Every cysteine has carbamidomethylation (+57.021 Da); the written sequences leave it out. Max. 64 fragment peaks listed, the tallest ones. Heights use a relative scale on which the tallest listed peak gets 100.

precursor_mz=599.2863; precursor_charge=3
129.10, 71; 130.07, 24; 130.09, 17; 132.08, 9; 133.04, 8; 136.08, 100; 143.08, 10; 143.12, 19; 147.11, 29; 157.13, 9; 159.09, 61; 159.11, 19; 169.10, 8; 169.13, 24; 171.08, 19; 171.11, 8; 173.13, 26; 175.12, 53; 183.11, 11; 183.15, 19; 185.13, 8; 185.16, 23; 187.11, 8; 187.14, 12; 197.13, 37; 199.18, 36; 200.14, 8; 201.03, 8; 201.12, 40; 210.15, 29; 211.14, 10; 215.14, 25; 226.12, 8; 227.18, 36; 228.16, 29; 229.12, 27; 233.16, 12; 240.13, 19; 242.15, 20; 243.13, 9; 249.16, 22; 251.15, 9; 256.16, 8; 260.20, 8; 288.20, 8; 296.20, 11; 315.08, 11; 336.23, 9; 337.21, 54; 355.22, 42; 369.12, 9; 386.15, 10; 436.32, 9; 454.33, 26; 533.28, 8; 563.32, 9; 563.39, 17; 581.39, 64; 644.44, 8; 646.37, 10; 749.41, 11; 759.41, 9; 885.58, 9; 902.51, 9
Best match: STELDSNWNWFQLR
Match confidence: high, 90%
Modified residues: none; Formula: C81H114N22O25; Calculated mass: 1794.8325 Da; Precursor mass error: +2.5 ppm; Backbone bonds with an ion: 4 of 13; Taxon: Homo sapiens; Observed mass: 1794.837 Da; Order not fixed by the main ion series: S1-N9, F11-Q12
Explained peaks:
129.10, 71 ?; 130.07, 24 ?; 130.09, 17 ?; 132.08, 9 ?; 133.04, 8 ?; 136.08, 100 ?; 143.08, 10 ?; 143.12, 19 ?; 147.11, 29 ?; 157.13, 9 ?; 159.09, 61 immonium W; 159.11, 19 ?; 169.10, 8 ?; 169.13, 24 ?; 171.08, 19 b2-H2O; 171.11, 8 ?; 173.13, 26 ?; 175.12, 53 y1; 183.11, 11 ?; 183.15, 19 ?; 185.13, 8 ?; 185.16, 23 ?; 187.11, 8 ?; 187.14, 12 ?; 197.13, 37 ?; 199.18, 36 ?; 200.14, 8 ?; 201.03, 8 ?; 201.12, 40 ?; 210.15, 29 ?; 211.14, 10 ?; 215.14, 25 ?; 226.12, 8 ?; 227.18, 36 ?; 228.16, 29 ?; 229.12, 27 ?; 233.16, 12 ?; 240.13, 19 ?; 242.15, 20 ?; 243.13, 9 ?; 249.16, 22 ?; 251.15, 9 ?; 256.16, 8 ?; 260.20, 8 ?; 288.20, 8 y2; 296.20, 11 ?; 315.08, 11 ?; 336.23, 9 ?; 337.21, 54 ?; 355.22, 42 ?; 369.12, 9 ?; 386.15, 10 ?; 436.32, 9 ?; 454.33, 26 ?; 533.28, 8 ?; 563.32, 9 y4; 563.39, 17 ?; 581.39, 64 ?; 644.44, 8 ?; 646.37, 10 ?; 749.41, 11 y5; 759.41, 9 ?; 885.58, 9 ?; 902.51, 9 ?

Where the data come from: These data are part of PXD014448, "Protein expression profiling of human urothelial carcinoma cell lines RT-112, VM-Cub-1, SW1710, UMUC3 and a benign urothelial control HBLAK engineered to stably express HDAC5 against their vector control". Sample: Homo sapiens. Recorded for this sample: strain: RT-112; material: cultured cells; genotype: empty vector control; health: urothelial carcinoma; medium: DMEM GlutaMAX with 10% fetal calf serum. Digestion protease: trypsin. The fragmentation method was HCD, and the measurements were made on Q Exactive.